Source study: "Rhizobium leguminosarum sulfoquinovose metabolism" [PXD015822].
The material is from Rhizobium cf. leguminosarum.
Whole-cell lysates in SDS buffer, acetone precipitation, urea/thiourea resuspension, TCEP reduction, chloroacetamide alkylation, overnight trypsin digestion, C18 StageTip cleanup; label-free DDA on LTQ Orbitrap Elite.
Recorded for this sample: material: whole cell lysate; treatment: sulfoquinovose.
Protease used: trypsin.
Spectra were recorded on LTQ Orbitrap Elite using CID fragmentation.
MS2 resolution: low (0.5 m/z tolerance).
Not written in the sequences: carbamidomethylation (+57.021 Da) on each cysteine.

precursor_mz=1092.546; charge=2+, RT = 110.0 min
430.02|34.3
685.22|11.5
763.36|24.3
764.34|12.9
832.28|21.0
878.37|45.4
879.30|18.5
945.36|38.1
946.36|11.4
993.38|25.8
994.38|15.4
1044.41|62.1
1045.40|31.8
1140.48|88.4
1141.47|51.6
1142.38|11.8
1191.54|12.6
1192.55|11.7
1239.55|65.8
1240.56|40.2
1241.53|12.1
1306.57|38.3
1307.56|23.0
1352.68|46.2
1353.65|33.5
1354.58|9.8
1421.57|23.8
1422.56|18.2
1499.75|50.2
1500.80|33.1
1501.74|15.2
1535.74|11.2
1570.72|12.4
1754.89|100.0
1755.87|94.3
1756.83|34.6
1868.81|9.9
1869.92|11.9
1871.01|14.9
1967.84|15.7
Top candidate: AKDDPSAFLVFDDIFGEVAK
Match probability: 99%
Modifications: none | Chemical formula: C101H150N22O32 | Cleavages seen: 9 of 19 | Neutral mass: 2183.077 Da | Residues the ladder does not order: A1-D4, P5-S6, I14-K20
Fragment matches: 763.36 y(7) | 878.37 y(8) | 993.38 y(9) | 1140.48 y(10) | 1239.55 y(11) | 1352.68 y(12) | 1499.75 y(13) | 1570.72 y(14) | 1754.89 y(16) | 430.02 b(4) | 685.22 b(7) | 832.28 b(8) | 945.36 b(9) | 1044.41 b(10) | 1191.54 b(11) | 1306.57 b(12) | 1421.57 b(13) | 1967.84 y(18)-NH3 | 764.34 y(7) isotope | 879.30 y(8) isotope | 946.36 b(9) isotope | 994.38 y(9) isotope | 1045.40 b(10) isotope | 1141.47 y(10) isotope | 1192.55 b(11) isotope | 1240.56 y(11) isotope | 1307.56 b(12) isotope | 1353.65 y(12) isotope | 1422.56 b(13) isotope | 1500.80 y(13) isotope | 1755.87 y(16) isotope